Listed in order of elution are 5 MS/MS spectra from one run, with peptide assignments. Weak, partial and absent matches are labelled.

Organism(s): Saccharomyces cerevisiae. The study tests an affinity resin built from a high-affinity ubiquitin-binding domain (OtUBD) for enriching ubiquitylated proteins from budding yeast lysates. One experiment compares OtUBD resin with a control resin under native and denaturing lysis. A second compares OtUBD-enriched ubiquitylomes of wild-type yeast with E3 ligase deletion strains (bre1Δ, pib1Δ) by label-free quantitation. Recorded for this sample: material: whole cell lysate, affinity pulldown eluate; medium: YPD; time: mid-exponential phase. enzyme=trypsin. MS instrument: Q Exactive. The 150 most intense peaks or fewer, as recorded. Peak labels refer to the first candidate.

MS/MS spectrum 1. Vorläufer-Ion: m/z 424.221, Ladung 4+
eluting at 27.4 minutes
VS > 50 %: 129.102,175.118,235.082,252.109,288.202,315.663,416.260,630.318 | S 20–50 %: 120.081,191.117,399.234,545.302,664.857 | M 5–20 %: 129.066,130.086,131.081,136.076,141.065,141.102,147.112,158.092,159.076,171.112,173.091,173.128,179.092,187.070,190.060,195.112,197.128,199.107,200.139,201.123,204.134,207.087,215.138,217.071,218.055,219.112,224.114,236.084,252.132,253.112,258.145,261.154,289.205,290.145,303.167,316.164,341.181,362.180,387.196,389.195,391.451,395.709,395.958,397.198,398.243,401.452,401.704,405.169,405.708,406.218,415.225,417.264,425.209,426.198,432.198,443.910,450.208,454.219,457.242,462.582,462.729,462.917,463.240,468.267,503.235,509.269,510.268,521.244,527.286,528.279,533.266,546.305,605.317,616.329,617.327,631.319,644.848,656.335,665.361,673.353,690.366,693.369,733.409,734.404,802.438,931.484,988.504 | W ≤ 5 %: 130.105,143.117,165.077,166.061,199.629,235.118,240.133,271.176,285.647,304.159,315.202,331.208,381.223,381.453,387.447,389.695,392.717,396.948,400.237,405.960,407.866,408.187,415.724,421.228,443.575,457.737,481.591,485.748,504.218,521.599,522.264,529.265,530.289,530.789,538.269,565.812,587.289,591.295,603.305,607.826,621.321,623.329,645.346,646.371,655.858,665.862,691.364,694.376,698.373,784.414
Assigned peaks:
m/z 175.118: y1 +R
m/z 288.202: y2 +L
m/z 416.260: y3 +Q
m/z 545.302: y4 +E
m/z 802.438: y6 +EK
m/z 931.484: y7 +E
m/z 673.353: y10++ +TAK[+114.0429]
m/z 481.591: y11+++ +P
m/z 395.709: y12++++ +H
m/z 252.109: b2 +NH
m/z 450.208: b4 +PT
m/z 521.244: b5 +A
m/z 158.092: y1-NH3
m/z 271.176: y2-NH3
m/z 399.234: y3-NH3
m/z 528.279: y4-NH3
m/z 392.717: y6-H2O++
m/z 457.242: y7-H2O++
m/z 235.082: b2-NH3
m/z 432.198: b4-H2O
m/z 503.235: b5-H2O
m/z 504.218: b5-NH3
m/z 224.114: a2
m/z 236.084: b2-NH3 M+1
m/z 253.112: b2 M+1
m/z 289.205: y2 M+1
m/z 395.958: y12++++ M+1
m/z 400.237: y3-NH3 M+1
m/z 417.264: y3 M+1
m/z 546.305: y4 M+1
Possible peptides:
* NHPTAK[+114.0429]EEKEQLR	50%
* NHPTAKEEK[+114.0429]EQLR	40%
Too few site-determining ions to place the modification firmly.

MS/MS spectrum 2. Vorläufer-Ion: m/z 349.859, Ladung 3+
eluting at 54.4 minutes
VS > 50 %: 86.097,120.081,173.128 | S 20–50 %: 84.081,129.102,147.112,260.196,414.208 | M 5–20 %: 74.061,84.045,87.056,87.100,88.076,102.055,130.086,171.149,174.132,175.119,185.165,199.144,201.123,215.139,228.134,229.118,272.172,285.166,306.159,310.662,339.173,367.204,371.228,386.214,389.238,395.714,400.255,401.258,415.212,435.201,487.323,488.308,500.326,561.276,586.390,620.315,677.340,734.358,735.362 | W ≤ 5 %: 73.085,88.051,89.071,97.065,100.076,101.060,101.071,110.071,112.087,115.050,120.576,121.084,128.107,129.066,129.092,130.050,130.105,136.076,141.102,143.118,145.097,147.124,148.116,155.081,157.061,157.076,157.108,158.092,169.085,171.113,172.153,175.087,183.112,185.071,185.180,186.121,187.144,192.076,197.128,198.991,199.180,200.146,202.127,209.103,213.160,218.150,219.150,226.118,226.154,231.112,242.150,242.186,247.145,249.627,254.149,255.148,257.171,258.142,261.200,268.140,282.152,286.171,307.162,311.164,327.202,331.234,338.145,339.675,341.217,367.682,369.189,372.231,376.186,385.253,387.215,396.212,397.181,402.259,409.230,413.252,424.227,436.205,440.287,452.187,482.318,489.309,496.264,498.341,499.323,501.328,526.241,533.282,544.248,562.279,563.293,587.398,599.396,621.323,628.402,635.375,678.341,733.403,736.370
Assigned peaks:
m/z 175.119: y1 +R
m/z 306.159: y2 +M
m/z 435.201: y3 +E
m/z 677.340: y4 +K[+114.0429]
m/z 339.173: y4++
m/z 734.358: y5 +G
m/z 367.682: y5++
m/z 424.227: y6++ +L
m/z 201.123: b2 +SL
m/z 371.228: b4 +LG
m/z 157.108: y1-H2O
m/z 158.092: y1-NH3
m/z 183.112: b2-H2O
m/z 173.128: a2
m/z 413.252: int(LGK[+114.0429])
m/z 84.045: imm E-H2O
m/z 86.097: imm L/I
m/z 102.055: imm E
m/z 112.087: imm R-NH3
m/z 87.100: imm L/I M+1
m/z 174.132: a2 M+1
m/z 202.127: b2 M+1
m/z 307.162: y2 M+1
m/z 339.675: y4++ M+1
m/z 372.231: b4 M+1
m/z 436.205: y3 M+1
m/z 678.341: y4 M+1
m/z 735.362: y5 M+1
m/z 736.370: y5 M+2
Possible peptides:
* SLLGK[+114.0429]EMR	75%

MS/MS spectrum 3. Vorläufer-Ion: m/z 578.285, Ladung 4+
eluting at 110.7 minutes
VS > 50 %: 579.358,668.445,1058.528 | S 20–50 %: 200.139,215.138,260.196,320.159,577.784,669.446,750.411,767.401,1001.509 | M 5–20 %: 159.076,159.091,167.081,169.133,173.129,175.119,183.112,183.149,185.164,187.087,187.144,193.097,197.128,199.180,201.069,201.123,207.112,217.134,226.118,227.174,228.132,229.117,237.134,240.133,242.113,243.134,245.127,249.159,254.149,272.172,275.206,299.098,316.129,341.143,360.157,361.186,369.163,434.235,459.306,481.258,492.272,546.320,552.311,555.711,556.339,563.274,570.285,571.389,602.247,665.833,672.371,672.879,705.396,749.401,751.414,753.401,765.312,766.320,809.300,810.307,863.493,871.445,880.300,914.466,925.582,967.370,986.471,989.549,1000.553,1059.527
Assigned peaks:
m/z 275.206: y2 +KK
m/z 750.411: y6
m/z 863.493: y7 +I
m/z 1000.553: y8 +H
m/z 672.371: y11++ +PFV
m/z 159.076: b2 +SA
m/z 602.247: b6
m/z 765.312: b7 +Y
m/z 967.370: b9 +SD
m/z 751.414: y6 M+1
m/z 766.320: b7 M+1
Possible peptides:
* SADRN[+0.9840]GYSDPFVHIFVNDKK	85%
Cleavages seen: 8 of 19
Stretches of unproven order: S1-A2, D3-G6, S8-D9, P10-V12, F15-D18

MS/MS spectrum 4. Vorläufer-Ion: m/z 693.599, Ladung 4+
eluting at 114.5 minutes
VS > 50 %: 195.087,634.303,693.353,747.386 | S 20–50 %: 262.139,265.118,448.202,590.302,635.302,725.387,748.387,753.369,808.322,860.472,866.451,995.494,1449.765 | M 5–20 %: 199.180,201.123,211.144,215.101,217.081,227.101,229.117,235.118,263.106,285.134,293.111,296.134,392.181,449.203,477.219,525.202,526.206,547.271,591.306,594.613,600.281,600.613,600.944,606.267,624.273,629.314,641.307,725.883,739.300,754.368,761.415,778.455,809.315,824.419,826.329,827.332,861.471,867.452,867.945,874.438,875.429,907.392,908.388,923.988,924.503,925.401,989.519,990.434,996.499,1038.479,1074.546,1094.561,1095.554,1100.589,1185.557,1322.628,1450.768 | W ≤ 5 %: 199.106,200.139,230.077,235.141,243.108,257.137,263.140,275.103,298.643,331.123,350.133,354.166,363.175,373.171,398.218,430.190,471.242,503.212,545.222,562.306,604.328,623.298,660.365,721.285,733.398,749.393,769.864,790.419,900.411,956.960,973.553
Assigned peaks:
m/z 262.139: y2 +DK
m/z 448.202: y4 +GE
m/z 547.271: y5 +V
m/z 634.303: y6 +S
m/z 747.386: y7 +I
m/z 860.472: y8 +I
m/z 973.553: y9 +L
m/z 1449.765: y13
m/z 725.387: y13++
m/z 923.988: y16++ +IFH
m/z 1074.546: y19++ +DSV
m/z 195.087: b2 +GH
m/z 296.134: b3 +T
m/z 525.202: b5 +NN[+0.9840]
m/z 263.106: b5++
m/z 624.273: b6 +V
m/z 739.300: b7 +D
m/z 826.329: b8 +S
m/z 925.401: b9 +V
m/z 1038.479: b10 +I
m/z 1185.557: b11 +F
m/z 600.281: b16+++
m/z 373.171: y3-H2O
m/z 430.190: y4-H2O
m/z 606.267: b6-H2O
m/z 721.285: b7-H2O
m/z 808.322: b8-H2O
m/z 907.392: b9-H2O
m/z 769.864: b14-H2O++
m/z 201.123: int(IS)
m/z 215.101: int(N[+0.9840]V)
m/z 230.077: int(NN[+0.9840])
m/z 235.118: int(HP)
m/z 243.108: int(QN)
m/z 257.137: int(FH-CO)
m/z 285.134: int(FH)
m/z 331.123: int(TNN[+0.9840])
m/z 363.175: int(PHQ)
m/z 398.218: int(IFH)
m/z 477.219: int(PHQN)
m/z 590.302: int(PHQNL)
m/z 263.140: y2 M+1
m/z 449.203: y4 M+1
m/z 526.206: b5 M+1
m/z 591.306: int(PHQNL) M+1
m/z 600.613: b16+++ M+1
m/z 600.944: b16+++ M+2
m/z 635.302: y6 M+1
m/z 725.883: y13++ M+1
m/z 748.387: y7 M+1
m/z 749.393: y7 M+2
m/z 827.332: b8 M+1
m/z 861.471: y8 M+1
m/z 908.388: b9-H2O M+1
m/z 1450.768: y13 M+1
Possible peptides:
* GHTNN[+0.9840]VDSVIFHPHQNLIISVGEDK	60%
* GHTN[+0.9840]NVDSVIFHPHQNLIISVGEDK	35%
Too few site-determining ions to place the modification firmly.

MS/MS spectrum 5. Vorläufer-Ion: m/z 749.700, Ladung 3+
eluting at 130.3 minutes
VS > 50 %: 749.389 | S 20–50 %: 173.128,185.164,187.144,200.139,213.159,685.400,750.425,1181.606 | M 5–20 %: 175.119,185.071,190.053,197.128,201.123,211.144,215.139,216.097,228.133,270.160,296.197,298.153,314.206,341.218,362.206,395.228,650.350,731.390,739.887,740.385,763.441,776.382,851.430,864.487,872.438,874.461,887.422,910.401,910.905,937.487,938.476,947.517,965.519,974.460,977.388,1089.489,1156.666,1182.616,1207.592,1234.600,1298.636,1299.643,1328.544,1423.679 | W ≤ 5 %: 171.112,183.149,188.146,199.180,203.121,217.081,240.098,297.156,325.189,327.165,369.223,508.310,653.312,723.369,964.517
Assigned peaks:
m/z 723.369: y6
m/z 851.430: y7 +Q
m/z 964.517: y8 +L
m/z 1207.592: y10 +NE
m/z 910.401: y15++
m/z 213.159: b2 +VI
m/z 314.206: b3 +T
m/z 296.197: b3-H2O
m/z 185.164: a2
m/z 910.905: y15++ M+1
m/z 965.519: y8 M+1
Possible peptides:
* VITLFTC[+45.9877]SQNELQDSM[+15.9949]VKK with an M+1 precursor	90%
Cleavages seen: 7 of 18
Stretches of unproven order: V1-I2, F5-Q9, N10-E11, D14-K19